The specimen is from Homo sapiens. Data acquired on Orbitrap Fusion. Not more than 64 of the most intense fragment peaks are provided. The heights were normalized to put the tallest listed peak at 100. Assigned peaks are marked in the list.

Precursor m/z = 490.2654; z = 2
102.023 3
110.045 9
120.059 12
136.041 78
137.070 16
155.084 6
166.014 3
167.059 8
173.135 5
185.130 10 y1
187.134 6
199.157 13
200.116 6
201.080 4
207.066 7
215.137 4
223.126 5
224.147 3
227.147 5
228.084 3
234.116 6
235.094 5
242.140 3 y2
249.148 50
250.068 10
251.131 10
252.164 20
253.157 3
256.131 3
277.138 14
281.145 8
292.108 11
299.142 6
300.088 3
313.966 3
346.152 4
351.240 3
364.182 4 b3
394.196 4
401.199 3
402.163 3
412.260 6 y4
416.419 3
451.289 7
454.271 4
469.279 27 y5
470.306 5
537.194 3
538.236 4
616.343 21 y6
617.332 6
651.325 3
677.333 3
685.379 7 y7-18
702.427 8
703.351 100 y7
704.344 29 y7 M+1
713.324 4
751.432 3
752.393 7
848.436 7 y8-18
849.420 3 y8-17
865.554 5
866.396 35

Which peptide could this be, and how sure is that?
IYSFGLGGR[+10.0083]
Confidence: 0.99